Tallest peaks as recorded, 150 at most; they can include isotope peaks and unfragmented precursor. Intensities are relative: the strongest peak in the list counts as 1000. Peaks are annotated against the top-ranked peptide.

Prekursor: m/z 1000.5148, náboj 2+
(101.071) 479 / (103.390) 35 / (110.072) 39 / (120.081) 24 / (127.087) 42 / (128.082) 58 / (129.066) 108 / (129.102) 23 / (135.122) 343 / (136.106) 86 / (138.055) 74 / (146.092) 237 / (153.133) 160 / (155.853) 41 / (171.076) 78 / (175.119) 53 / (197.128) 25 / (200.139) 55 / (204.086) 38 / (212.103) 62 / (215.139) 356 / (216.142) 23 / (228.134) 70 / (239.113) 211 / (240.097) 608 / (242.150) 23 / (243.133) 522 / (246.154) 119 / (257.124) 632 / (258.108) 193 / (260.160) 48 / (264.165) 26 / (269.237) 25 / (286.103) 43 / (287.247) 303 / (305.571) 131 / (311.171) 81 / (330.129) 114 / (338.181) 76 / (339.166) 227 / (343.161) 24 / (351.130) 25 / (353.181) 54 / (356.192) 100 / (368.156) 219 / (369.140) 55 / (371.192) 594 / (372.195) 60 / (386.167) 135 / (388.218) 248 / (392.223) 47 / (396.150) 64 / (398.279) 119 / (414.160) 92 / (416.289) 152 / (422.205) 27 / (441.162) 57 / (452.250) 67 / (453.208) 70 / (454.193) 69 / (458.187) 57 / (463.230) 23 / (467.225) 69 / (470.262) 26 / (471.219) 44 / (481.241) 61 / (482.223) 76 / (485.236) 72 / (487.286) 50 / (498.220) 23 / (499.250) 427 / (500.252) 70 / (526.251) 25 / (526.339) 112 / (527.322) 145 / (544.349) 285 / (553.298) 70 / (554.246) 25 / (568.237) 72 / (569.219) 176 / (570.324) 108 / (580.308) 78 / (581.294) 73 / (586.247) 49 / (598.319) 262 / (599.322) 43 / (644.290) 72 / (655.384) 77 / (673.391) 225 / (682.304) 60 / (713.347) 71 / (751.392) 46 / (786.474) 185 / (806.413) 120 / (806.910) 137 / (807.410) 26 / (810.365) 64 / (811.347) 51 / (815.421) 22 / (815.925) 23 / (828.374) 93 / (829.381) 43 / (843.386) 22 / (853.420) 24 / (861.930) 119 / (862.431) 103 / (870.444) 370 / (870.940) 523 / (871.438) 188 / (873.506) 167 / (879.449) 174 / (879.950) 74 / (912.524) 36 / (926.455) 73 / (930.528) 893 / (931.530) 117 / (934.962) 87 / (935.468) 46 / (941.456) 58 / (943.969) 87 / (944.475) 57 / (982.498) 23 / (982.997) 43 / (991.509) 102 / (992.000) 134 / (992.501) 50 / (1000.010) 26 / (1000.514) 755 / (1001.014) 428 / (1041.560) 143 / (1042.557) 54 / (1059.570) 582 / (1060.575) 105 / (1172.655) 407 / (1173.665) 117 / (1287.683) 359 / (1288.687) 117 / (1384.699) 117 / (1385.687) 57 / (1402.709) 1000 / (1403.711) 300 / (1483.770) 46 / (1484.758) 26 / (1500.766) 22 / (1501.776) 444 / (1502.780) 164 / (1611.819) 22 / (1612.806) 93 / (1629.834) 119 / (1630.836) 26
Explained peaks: 101.071 = Q immonium; 135.122 = y1-H2O; 136.106 = y1-NH3; 153.133 = y1; 200.139 = QV-CO internal; 215.139 = a2; 216.142 = a2 iso1; 228.134 = QV internal; 240.097 = EQ-H2O internal; 243.133 = b2; 246.154 = EK(+6)-H2O internal; 257.124 = QQ internal; 258.108 = EQ internal; 264.165 = EK(+6) internal; 269.237 = y2-H2O; 287.247 = y2; 330.129 = VDD internal; 343.161 = QVD internal; 353.181 = b3-H2O; 356.192 = QQV internal; 368.156 = EQQ-H2O internal; 371.192 = b3; 372.195 = b3 iso1; 386.167 = EQQ internal; 392.223 = QEK(+6) internal; 398.279 = y3-H2O; 416.289 = y3; 458.187 = QVDD internal; 471.219 = QQVD internal; 481.241 = b4-H2O; 482.223 = b4-NH3; 485.236 = EQQV internal; 499.250 = b4; 500.252 = b4 iso1; 526.339 = y4-H2O; 527.322 = y4-NH3; 544.349 = y4; 570.324 = a5; 580.308 = b5-H2O; 581.294 = b5-NH3; 598.319 = b5; 599.322 = b5 iso1; 655.384 = y5-H2O; 673.391 = y5; 713.347 = b6; 751.392 = y13 2+; 786.474 = y6; 806.413 = y14-H2O 2+; 806.910 = y14-NH3 2+; 807.410 = y14-NH3 2+ iso1; 810.365 = b7-H2O; 811.347 = b7-NH3; 815.421 = y14 2+; 815.925 = y14 2+ iso1; 828.374 = b7; 829.381 = b7 iso1; 870.444 = y15-H2O 2+; 870.940 = y15-NH3 2+; 871.438 = y15-NH3 2+ iso1; 873.506 = y7; 879.449 = y15 2+; 879.950 = y15 2+ iso1; 912.524 = y8-H2O; 930.528 = y8; 931.530 = y8 iso1; 934.962 = y16-H2O 2+; 935.468 = y16-H2O 2+ iso1; 941.456 = b8; 943.969 = y16 2+; 944.475 = y16 2+ iso1; 991.509 = precursor-H2O 2+; 1000.514 = precursor 2+; 1001.014 = precursor 2+ iso1; 1041.560 = y9-H2O; 1042.557 = y9-H2O iso1; 1059.570 = y9; 1060.575 = y9 iso1; 1172.655 = y10; 1173.665 = y10 iso1; 1287.683 = y11; 1288.687 = y11 iso1; 1384.699 = y12-H2O; 1402.709 = y12; 1403.711 = y12 iso1; 1483.770 = y13-H2O; 1501.776 = y13; 1502.780 = y13 iso1; 1611.819 = y14-H2O; 1612.806 = y14-NH3; 1629.834 = y14; 1630.836 = y14 iso1
Plausible peptides:
  LEQQVDDLEGSLEQEK(+6)K(+6) | 0.99
Mods: a heavy SILAC label on K16 and a heavy SILAC label on K17
Formula: C71[13C]12H138N22O34
Calculated mass: 1999.0148 Da
Error: +0.1 ppm
Cleavages seen: 16 of 16
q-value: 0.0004
Measured neutral mass: 1999.015 Da
Order taken from the database: none

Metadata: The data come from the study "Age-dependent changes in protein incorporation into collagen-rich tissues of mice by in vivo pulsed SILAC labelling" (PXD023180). The sample was sourced from Mus musculus. Bone/cartilage: DTT/IAA, 4 M GuHCl, trypsin; plasma and cryomilled skin: urea/SDS extraction, methanol/chloroform precipitation, trypsin; C18 SPE. Nano-LC (50 cm EASY-Spray, 60 min gradient) on Orbitrap Fusion Lumos or Q Exactive HF. Sample details: treatment: pulsed SILAC heavy lysine diet. Proteins were digested with trypsin. Precursor fragmentation: HCD.